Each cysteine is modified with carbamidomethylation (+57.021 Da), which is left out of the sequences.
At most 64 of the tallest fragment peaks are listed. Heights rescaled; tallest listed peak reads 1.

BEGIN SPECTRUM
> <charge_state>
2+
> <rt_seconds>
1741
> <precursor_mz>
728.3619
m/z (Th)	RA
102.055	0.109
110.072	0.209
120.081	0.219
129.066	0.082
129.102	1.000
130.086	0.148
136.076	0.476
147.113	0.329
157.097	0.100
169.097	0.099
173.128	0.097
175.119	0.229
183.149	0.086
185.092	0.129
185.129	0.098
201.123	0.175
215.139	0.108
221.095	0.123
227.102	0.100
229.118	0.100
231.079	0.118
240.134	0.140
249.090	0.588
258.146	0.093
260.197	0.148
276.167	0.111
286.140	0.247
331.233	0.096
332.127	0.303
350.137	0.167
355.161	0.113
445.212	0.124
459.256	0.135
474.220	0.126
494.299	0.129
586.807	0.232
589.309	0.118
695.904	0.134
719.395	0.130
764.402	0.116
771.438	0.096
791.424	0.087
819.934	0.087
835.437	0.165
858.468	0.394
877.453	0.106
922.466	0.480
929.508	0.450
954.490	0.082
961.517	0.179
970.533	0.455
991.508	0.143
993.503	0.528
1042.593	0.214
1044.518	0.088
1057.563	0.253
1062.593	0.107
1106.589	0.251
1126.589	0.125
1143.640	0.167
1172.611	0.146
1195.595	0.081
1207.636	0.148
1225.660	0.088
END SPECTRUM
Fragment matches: Imm-E = 102.055, y1 = 175.119, b2-CH4SO = 185.092, a2 = 221.095, b2-H2O = 231.079, b2 = 249.090, y2 = 276.167, b3-CH4SO = 286.140, b3-H2O = 332.127, b3 = 350.137, b4-H2O = 445.212, y6 = 764.402, y7-CH4SO = 771.438, y7 = 835.437, y8-CH4SO = 858.468, y8 = 922.466, y9-CH4SO = 929.508, y9 = 993.503, y10-CH4SO = 1042.593, y10 = 1106.589, y11-CH4SO = 1143.640, y11 = 1207.636
Candidate peptides:
1) M[Oxidation]TTLASAEM[Oxidation]IVTR: secure, 99%
Modifications: oxidation on M1 and oxidation on M9
Formula: C59H106N16O22S2
Calculated monoisotopic mass: 1454.7109 Da
Error: -1.1 ppm
Stretches of unproven order: M1-T2, E8-V11
Another precursor seems to contribute: KTVTAM[Oxidation]DVVYALK (2+, m/z 727.90): y1 = 147.113, y2 = 260.197, y3 = 331.233, y4 = 494.299, y10 = 1126.589, b11 = 1195.595

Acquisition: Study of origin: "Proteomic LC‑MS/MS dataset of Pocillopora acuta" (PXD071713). The sample was prepared from Pocillopora acuta. Recorded for this sample: material: whole larvae (pool of 10); time: planula larva. The digest was prepared with trypsin. The peptide ions were fragmented by HCD; the mass spectrometer was Q Exactive HF.